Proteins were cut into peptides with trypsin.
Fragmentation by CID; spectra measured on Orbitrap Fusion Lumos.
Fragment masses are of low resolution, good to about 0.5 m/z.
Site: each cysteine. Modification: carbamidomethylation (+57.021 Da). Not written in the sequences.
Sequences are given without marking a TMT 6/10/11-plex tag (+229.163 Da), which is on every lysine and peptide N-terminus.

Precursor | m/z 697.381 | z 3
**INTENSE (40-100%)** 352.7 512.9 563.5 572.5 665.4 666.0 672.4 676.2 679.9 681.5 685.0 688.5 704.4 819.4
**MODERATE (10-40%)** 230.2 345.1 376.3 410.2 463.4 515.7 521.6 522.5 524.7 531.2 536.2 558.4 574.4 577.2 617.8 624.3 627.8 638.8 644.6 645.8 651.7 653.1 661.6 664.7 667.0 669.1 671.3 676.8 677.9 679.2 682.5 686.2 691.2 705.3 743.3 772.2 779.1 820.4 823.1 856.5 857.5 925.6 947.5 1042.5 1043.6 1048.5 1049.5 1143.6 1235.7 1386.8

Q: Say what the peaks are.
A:
| m/z | ion |
|---|---|
| 376.3 | y1 +K |
| 536.2 | y2 +C |
| 704.4 | y4 +PA |
| 352.7 | y4^2+ |
| 819.4 | y5 +D |
| 410.2 | y5^2+ |
| 947.5 | y6 +Q |
| 1048.5 | y7 +T |
| 574.4 | y8^2+ +V |
| 617.8 | y9^2+ +S |
| 672.4 | b5 |
| 743.3 | b6 +A |
| 856.5 | b7 +L |
| 1042.5 | b9 +SV |
| 1143.6 | b10 +T |
| 572.5 | b10^2+ |
| 1386.8 | b12 +QD |
| 463.4 | b8-18^2+ |
| 512.9 | b9-18^2+ |
| 563.5 | b10-18^2+ |
| 685.0 | b12-18^2+ |
| 705.3 | y4 13C |
| 820.4 | y5 13C |
| 857.5 | b7 13C |
| 1043.6 | b9 13C |

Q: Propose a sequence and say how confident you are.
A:
1. AQGSVALSVTQDPACK (99%)

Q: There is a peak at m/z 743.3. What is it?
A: m/z 743.3: b6, the first 6 residues (AQGSVA), charge 1+.

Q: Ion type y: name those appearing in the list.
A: y1, y2, y4, y5, y6, y7, y8 and y9.

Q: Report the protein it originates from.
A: 3-hydroxyanthranilate 3,4-dioxygenase (Haao, P46953), residues 267 to 282.